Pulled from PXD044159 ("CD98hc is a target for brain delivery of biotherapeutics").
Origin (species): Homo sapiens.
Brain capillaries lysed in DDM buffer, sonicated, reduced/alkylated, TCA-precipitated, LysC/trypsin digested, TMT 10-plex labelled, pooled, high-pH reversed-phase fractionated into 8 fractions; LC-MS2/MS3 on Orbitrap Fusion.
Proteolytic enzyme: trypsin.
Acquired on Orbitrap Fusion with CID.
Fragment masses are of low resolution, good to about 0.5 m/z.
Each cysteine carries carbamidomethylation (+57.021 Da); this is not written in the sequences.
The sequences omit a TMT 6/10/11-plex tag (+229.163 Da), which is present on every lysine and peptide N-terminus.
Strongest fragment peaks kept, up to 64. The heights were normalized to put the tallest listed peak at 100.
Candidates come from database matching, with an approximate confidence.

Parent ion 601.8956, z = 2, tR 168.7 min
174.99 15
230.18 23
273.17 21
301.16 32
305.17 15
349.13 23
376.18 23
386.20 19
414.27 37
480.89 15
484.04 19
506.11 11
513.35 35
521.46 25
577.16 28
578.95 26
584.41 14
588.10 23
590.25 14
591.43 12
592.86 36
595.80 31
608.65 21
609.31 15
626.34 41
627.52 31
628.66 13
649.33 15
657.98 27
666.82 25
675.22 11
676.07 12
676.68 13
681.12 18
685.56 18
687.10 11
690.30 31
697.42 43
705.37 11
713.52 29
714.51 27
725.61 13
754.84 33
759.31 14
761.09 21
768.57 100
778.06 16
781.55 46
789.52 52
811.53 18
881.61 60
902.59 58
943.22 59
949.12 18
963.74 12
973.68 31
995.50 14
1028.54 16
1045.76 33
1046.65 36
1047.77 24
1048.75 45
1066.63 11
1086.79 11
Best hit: AIVLAAIFR
ID confidence: 99%
Not ruled out: none close
Modified residues: only the fixed ones; Mass error: +1.4 ppm; Protein: ATP-dependent RNA helicase DHX30 (DHX30, Q7L2E3); Location: 886-894; Species: Homo sapiens; Order not shown by the fragments: none
Assignments:
b6 768.57
b7 881.61
y8 902.59
y7 789.52
b5 697.42
b4 626.34
b2 414.27
parent-H2O++ 592.86
b3 513.35
b1 301.16
y6 690.30
a1 273.17
a2 386.20
b8 1028.54
y2-NH3 305.17
y1 174.99